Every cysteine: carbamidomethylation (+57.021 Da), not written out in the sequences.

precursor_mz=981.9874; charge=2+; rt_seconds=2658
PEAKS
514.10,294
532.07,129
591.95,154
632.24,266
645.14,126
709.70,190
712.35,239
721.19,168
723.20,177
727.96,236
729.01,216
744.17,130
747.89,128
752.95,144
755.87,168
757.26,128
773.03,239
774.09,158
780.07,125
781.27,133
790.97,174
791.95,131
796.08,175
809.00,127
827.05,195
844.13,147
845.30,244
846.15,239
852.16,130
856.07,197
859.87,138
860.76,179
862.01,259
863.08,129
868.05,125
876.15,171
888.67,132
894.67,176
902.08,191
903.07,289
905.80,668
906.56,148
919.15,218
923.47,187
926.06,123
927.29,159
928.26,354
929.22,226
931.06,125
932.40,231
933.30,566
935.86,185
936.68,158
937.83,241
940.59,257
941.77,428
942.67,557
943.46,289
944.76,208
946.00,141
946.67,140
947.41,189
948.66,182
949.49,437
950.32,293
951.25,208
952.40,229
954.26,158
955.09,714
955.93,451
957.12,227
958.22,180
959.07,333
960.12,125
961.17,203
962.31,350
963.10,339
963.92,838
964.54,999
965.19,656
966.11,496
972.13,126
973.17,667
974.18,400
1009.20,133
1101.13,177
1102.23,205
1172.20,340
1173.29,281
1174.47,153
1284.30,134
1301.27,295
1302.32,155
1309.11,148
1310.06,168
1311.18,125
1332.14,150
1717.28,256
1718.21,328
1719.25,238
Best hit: GTNFEIEAKPEDTVADVK
Confidence: confident
Modifications: none; Molecular formula: C85H135N21O32; Error: +1.0 ppm; Intensity explained: 16%; Precursor neutral mass: 1961.960 Da
Identified fragments: 632.24 (y6), 876.15 (y8), 973.17 (y9), 1101.13 (y10), 1172.20 (y11), 1301.27 (y12), 790.97 (b7), 862.01 (b8), 532.07 (b5-17), 645.14 (b6-17), 773.03 (b7-18), 844.13 (b8-18), 972.13 (b9-18), 863.08 (b8 isotope), 974.18 (y9 isotope), 1173.29 (y11 isotope), 1302.32 (y12 isotope)

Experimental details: Protease for the digest: trypsin. Frag. method: CID. Expect fragment mass errors of up to 0.5 m/z.